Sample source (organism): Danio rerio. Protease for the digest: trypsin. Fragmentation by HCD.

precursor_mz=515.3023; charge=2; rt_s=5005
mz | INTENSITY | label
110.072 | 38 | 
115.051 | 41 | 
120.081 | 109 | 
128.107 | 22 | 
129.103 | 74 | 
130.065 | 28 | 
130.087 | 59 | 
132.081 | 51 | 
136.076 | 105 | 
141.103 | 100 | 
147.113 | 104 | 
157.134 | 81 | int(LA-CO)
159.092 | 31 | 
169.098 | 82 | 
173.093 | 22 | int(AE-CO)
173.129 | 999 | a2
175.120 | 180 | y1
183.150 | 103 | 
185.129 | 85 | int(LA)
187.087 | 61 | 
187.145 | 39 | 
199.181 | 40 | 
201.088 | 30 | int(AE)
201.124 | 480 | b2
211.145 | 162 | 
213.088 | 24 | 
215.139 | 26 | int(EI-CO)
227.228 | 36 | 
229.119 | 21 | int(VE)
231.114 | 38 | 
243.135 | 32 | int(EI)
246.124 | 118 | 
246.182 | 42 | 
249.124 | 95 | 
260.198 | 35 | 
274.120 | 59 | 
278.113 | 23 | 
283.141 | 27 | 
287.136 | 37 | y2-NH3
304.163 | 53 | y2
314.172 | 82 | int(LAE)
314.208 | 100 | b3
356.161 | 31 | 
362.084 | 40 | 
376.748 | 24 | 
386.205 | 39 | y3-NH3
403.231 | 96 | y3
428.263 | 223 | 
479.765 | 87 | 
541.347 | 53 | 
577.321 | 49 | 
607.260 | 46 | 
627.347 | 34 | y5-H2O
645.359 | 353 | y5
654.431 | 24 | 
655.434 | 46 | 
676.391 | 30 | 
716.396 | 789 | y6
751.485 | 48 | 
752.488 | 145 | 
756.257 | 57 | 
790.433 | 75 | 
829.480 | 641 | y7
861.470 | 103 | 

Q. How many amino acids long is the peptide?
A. Number of residues: 9.

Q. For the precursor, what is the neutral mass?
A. M = (m/z − 1.00728) × 2 = 1028.590 Da.

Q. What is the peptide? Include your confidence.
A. SLLAEIVER
P(correct): 99%
Competing matches: n/a
Another precursor seems to contribute: EFPLIPVGR/2 at m/z 514.30, with y4 = 428.263, y5 = 541.347, y6 = 654.431, y7 = 751.485